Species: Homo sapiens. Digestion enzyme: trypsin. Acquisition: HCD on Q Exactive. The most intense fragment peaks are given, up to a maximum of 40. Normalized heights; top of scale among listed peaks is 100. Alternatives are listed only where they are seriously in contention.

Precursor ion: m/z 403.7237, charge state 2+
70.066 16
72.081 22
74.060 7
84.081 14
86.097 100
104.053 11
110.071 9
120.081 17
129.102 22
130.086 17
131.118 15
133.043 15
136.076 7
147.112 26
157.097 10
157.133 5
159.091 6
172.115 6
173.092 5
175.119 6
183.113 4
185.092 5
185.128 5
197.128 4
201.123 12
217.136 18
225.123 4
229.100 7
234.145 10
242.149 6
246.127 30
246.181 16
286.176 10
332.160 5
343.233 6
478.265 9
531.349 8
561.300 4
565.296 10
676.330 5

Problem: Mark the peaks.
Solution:
y1	147.112
y2	234.145
y4	478.265
y5	565.296
b2	242.149
y1-H2O	129.102
y1-NH3	130.086
y6-NH3	676.330
b2-NH3	225.123
int. SP-CO	157.097
int. SP	185.092
int. SPF	332.160
Imm-P	70.066
Imm-K-NH3	84.081
Imm-L/I	86.097
Imm-F	120.081

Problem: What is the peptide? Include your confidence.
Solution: LQSPFSK
Conf.: high, 95%
Alternatives: none